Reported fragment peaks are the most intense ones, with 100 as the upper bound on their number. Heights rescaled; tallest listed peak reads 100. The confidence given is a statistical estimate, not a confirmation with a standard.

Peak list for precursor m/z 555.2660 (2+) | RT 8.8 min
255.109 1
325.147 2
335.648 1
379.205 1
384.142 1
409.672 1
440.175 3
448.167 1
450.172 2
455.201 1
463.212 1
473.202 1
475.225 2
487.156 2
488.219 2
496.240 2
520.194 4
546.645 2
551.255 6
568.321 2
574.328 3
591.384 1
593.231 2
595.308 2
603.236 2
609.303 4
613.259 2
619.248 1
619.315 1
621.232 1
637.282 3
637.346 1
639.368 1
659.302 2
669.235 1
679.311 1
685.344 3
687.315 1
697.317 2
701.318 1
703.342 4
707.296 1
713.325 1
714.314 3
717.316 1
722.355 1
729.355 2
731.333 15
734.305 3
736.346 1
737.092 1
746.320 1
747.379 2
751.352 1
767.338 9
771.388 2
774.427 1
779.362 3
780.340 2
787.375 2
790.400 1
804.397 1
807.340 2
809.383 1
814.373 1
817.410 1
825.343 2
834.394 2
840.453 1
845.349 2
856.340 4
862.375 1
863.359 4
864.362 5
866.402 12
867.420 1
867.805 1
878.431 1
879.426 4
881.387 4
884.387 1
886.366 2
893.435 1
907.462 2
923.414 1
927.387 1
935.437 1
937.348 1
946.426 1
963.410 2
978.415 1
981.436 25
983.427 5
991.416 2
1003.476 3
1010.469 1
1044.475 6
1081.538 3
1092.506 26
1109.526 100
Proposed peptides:
#1 KDVD(-18.01)GAYMTK [85%]
Modified residues: dehydration on D4
Molecular formula: C48H76N12O16S
Error: -4.4 ppm
Cleavages seen: 6 of 9
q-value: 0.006
Protein match: Keratin, type II cytoskeletal 1 (KRT1, P04264)
Position in protein: 289-298
Organism: Homo sapiens
Fragment annotation:
- 379.21: y3
- 473.20: b9-18^2+
- 551.26: b6-17
- 703.34: a7
- 713.33: b7-18
- 714.31: b7-17
- 731.33: b7
- 767.34: y7
- 845.35: b8-17
- 862.38: b8
- 866.40: y8
- 963.41: b9
- 981.44: y9
- 1109.53: precursor

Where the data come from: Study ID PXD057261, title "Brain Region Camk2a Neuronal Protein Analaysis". Source species: Mus musculus. Sample details: extract: BONCAT-labelled protein enrichment (DBCO beads). Proteins were cut into peptides with trypsin. MS/MS acquired on timsTOF Pro.